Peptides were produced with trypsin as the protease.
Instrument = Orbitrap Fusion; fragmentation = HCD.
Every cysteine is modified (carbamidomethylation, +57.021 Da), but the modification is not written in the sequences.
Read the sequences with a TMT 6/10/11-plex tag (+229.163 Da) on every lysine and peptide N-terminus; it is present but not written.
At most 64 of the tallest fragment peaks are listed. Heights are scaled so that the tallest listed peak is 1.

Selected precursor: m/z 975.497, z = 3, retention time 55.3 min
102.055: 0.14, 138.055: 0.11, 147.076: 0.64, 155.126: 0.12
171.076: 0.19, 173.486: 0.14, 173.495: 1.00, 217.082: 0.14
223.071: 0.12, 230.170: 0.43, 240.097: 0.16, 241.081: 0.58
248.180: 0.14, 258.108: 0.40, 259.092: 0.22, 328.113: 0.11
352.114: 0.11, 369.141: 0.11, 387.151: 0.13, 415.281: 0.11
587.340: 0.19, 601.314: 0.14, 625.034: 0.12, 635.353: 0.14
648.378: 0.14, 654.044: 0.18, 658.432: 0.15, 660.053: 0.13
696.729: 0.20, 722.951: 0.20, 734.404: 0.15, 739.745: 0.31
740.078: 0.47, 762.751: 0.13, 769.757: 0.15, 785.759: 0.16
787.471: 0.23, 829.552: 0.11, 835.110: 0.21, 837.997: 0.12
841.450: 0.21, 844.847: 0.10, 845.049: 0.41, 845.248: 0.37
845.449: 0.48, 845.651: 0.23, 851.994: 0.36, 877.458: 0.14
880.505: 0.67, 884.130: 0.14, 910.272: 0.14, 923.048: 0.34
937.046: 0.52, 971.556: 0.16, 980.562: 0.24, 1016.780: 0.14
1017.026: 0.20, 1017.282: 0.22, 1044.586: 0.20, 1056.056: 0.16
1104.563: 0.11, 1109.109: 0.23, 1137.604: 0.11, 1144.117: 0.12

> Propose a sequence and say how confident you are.
1. KLEKEEEEGISQESSEEEQ: 99%

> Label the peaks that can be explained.
102.06 -> Imm-E, 147.08 -> y1, 230.17 -> intact tag, 258.11 -> y2-H2O, 259.09 -> y2-NH3, 387.15 -> y3-H2O, 415.28 -> b3(2+), 658.43 -> b5(2+), 722.95 -> b6(2+), 787.47 -> b7(2+), 829.55 -> b3, 851.99 -> b8(2+), 880.51 -> b9(2+), 937.05 -> b10(2+), 971.56 -> b11-H2O(2+), 980.56 -> b11(2+), 1044.59 -> b12(2+), 1109.11 -> b13(2+), 1144.12 -> b14-NH3(2+)

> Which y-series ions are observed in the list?
y1.

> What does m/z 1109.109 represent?
The ion b13(2+) accounts for m/z 1109.109: the first 13 residues (KLEKEEEEGISQE), charge 2+.

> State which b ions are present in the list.
b3, b5, b6, b7, b8, b9, b10, b11, b12 and b13.